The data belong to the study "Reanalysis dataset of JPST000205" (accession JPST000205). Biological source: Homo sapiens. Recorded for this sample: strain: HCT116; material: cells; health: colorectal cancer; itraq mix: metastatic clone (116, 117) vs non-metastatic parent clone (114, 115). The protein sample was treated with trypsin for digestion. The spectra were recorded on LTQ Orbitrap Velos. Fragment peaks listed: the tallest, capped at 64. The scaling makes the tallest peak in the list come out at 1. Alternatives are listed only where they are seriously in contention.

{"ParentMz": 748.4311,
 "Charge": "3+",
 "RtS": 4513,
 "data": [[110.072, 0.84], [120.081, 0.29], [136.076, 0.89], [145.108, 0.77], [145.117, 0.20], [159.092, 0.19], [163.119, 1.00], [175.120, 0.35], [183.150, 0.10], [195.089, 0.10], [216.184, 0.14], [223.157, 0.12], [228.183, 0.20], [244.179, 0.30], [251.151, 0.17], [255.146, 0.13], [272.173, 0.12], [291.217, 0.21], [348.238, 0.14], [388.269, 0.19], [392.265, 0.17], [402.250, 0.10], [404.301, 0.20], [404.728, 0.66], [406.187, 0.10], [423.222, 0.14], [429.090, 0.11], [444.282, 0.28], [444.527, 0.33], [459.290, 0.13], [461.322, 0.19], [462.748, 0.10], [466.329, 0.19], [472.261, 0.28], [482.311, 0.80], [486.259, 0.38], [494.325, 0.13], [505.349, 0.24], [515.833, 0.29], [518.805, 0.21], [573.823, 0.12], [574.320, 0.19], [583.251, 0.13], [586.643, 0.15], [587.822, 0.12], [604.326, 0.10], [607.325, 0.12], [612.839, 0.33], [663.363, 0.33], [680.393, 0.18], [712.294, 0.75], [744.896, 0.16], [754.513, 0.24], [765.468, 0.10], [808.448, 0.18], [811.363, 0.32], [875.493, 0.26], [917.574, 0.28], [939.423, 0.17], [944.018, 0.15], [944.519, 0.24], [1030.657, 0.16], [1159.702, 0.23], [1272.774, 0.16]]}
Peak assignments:
- y1 +R, 175.12
- y2 +P, 272.17
- y4 +PL, 482.31
- y5 +K(itraq4), 754.51
- y6 +Y, 917.57
- y6^2, 459.29
- y7 +L, 1030.66
- y7^2, 515.83
- y8 +E, 1159.70
- y13^2, 875.49
- y14^2 +H, 944.02
- b1 +(itraq4)-V, 244.18
- b3 +LH, 494.33
- b5 +GE, 680.39
- b6 +Q, 808.45
- b6^2, 404.73
- b7^2 +Y, 486.26
- b9^2 +LE, 607.33
- y2-NH3, 255.15
- a1, 216.18
- a3, 466.33
- int. HG, 195.09
- int. LH-CO, 223.16
- int. LH, 251.15
- imm H, 110.07
- imm Y, 136.08
- tag ion, 145.11
- y14^2+i, 944.52
ID: (itraq4)-VLHGEQYLELYK(itraq4)PLPR
Probability: 0.99
Modified residues: an iTRAQ 4-plex tag on the N-terminus and an iTRAQ 4-plex tag on K12; Molecular formula: C100[13C]6H167N25[15N]2O26; Precursor error: -0.1 ppm; Matched intensity: 51%; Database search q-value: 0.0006; Protein: Peroxisomal multifunctional enzyme type 2 (HSD17B4, P51659); Taxon: Homo sapiens